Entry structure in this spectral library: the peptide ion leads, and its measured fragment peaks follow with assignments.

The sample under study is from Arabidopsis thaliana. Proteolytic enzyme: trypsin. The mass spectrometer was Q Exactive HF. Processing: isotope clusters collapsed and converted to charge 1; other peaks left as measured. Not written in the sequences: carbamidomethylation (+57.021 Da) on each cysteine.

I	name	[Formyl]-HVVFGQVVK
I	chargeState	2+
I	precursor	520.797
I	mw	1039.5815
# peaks
	166.061 -- 100 b1
	265.129 -- 77 b2
	776.465 -- 47 y7
	1022.580 -- 44
	677.399 -- 34 y6
	237.135 -- 33 a2
	72.081 -- 28 V immonium
	147.113 -- 27 y1
	1040.590 -- 23 p
	364.197 -- 19 b3
	235.144 -- 18
	110.071 -- 16 H immonium
	136.076 -- 16
	86.097 -- 16
	530.328 -- 14 y5
	263.139 -- 14
	1012.593 -- 14
	246.181 -- 13 y2
	129.102 -- 13 y1-H2O
	432.223 -- 13 internal VFGQ
	696.348 -- 13 b6
	679.378 -- 13
	875.531 -- 11 y8
	778.445 -- 11
	130.086 -- 10 y1-NH3
	209.139 -- 8
	333.155 -- 8 internal FGQ
	795.409 -- 8 b7
	318.193 -- 8
	777.449 -- 8
	531.285 -- 7
	138.066 -- 7 a1
	84.081 -- 6 K-NH3 immonium
	345.250 -- 5 y3
	300.060 -- 5
	336.202 -- 5 a3
	514.267 -- 5
	120.081 -- 5 F immonium
	503.292 -- 5
	532.302 -- 4
	346.187 -- 4 b3-H2O
	585.315 -- 4
	299.061 -- 4
	678.330 -- 4 b6-H2O
	285.155 -- 4 internal GQV
	568.284 -- 4 b5
	511.262 -- 4 b4
	199.180 -- 4
	186.088 -- 4 internal GQ
	101.072 -- 3 Q immonium
	668.348 -- 3 a6
	529.272 -- 3
	630.363 -- 3
	171.149 -- 3
	247.119 -- 3 b2-H2O
	700.404 -- 3
	503.728 -- 3
	404.231 -- 3
	228.133 -- 2 internal QV
	767.417 -- 2 a7
	384.222 -- 2 internal GQVV
	348.675 -- 2 b6^2
	185.164 -- 2
	228.170 -- 2 y2-H2O
$$$$
Estimated probability: 85%